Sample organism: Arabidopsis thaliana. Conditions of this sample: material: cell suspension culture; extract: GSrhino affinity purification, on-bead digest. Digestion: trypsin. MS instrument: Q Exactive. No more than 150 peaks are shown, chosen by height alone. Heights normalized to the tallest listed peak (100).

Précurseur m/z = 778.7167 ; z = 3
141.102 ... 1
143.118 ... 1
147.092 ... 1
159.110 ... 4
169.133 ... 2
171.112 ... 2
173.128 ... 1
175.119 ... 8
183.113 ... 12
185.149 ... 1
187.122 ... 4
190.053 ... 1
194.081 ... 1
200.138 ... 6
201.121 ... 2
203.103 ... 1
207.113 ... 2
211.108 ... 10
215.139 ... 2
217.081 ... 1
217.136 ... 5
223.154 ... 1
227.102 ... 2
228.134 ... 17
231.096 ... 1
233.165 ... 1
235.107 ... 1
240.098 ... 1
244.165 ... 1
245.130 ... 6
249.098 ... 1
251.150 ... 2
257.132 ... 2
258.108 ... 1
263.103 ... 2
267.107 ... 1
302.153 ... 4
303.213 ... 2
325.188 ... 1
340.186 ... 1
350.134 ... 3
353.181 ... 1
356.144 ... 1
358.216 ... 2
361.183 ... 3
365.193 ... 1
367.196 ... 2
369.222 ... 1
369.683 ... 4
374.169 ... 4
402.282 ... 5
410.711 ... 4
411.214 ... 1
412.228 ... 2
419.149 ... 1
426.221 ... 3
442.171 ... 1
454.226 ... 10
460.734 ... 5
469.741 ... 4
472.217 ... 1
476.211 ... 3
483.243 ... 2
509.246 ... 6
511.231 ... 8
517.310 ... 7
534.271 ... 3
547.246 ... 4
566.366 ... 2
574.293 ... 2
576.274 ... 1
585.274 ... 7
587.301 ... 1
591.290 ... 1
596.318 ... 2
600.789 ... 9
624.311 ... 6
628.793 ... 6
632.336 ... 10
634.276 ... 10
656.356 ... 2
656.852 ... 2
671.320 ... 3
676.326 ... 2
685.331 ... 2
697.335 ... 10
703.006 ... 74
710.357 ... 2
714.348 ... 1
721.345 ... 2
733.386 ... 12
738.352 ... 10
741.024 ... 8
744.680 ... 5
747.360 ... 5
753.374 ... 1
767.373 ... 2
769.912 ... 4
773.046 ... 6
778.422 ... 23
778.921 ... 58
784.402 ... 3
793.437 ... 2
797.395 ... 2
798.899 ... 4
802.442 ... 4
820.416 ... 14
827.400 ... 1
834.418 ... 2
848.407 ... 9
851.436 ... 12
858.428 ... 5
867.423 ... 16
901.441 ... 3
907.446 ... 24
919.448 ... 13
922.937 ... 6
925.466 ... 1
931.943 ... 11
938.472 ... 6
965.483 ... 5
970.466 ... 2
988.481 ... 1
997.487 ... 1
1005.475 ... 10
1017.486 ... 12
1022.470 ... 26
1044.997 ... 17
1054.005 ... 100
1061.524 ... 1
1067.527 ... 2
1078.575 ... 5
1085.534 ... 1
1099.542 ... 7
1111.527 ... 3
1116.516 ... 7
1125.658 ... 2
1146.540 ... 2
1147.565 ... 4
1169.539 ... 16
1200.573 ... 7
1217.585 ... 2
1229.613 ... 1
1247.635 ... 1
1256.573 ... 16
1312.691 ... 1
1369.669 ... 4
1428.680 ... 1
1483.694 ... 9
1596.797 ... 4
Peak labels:
mz,ion
175.119,y1 +R
303.213,y2 +K
402.282,y3 +V
517.310,y4 +D
632.336,y5 +D
733.386,y6 +T
367.196,y6 2+
820.416,y7 +S
410.711,y7 2+
907.446,y8 +S
454.226,y8 2+
1022.470,y9 +D
1169.539,y10 +F
585.274,y10 2+
1256.573,y11 +S
628.793,y11 2+
1369.669,y12 +L
685.331,y12 2+
1483.694,y13 +N
1596.797,y14 +L
798.899,y14 2+
867.423,y15 2+ +H
931.943,y16 2+ +E
1005.475,y17 2+ +F
1054.005,y18 2+ +P
703.006,y18 3+
741.024,y19 3+ +N
228.134,b2 +LN
325.188,b3 +P
738.352,b6 +FEH
369.683,b6 2+
851.436,b7 +L
426.221,b7 2+
965.483,b8 +N
483.243,b8 2+
1078.575,b9 +L
714.348,b12 2+ +SFD
576.274,y10-H2O 2+
676.326,y12-H2O 2+
858.428,y15-H2O 2+
922.937,y16-H2O 2+
1044.997,y18-H2O 2+
211.108,b2-NH3
834.418,b7-NH3
1061.524,b9-NH3
574.293,b10-H2O 2+
200.138,a2
710.357,a6
773.046,precursor-NH3 3+
173.128,int(LS-CO)
183.113,int(LS-H2O)
201.121,int(LS)
207.113,int(SF-CO)
217.081,int(TD)
223.154,int(HL-CO)
235.107,int(SF)
245.130,int(PF)
249.098,int(EH-H2O)
251.150,int(HL)
263.103,int(FD)
267.107,int(EH)
350.134,int(SFD)
365.193,int(HLN)
374.169,int(PFE)
511.231,int(PFEH)
624.311,int(PFEHL)
411.214,y7 2+ 13C
Proposed peptides:
* LNPFEHLNLSFDSSTDDVKR	99%
Calculated monoisotopic mass: 2333.1288 Da
Mass error: -0.2 ppm
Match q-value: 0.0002
From protein: Chaperone DnaJ-domain superfamily protein (At5g22080, Q9C580)
Measured neutral mass: 2333.128 Da
Residues the ladder does not order: none